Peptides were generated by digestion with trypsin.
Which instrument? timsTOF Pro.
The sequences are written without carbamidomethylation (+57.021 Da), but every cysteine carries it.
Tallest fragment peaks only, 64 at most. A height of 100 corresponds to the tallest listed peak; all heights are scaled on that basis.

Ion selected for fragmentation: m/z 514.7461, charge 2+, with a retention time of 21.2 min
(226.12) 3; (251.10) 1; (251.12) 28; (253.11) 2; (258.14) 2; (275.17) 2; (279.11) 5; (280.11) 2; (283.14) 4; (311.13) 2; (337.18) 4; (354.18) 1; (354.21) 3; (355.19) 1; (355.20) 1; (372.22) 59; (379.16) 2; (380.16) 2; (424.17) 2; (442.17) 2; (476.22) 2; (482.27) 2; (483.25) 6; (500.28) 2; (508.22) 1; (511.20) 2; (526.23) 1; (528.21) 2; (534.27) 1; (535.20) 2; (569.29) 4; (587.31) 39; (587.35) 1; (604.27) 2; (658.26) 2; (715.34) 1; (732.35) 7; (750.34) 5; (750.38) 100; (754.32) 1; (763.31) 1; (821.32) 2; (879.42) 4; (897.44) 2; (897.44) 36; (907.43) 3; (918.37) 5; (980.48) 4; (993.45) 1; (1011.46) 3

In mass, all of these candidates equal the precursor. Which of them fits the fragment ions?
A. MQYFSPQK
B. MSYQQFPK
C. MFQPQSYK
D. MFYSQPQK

D

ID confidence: 0.99
Ions assigned: int(QP) at 226.12; int(YS) at 251.10; a2 at 251.12; y2-NH3 at 258.14; y2 at 275.17; b2 at 279.11; int(FY-CO) at 283.14; int(FY) at 311.13; y3-H2O at 354.21; y3-NH3 at 355.20; y3 at 372.22; int(YSQ) at 379.16; b3-H2O at 424.17; b3 at 442.17; y4-H2O at 482.27; y4-NH3 at 483.25; y4 at 500.28; b4-H2O at 511.20; int(FYSQ) at 526.23; y5 at 587.31; y6-H2O at 732.35; y6 at 750.38; b6 at 754.32; y7-H2O at 879.42; y7 at 897.44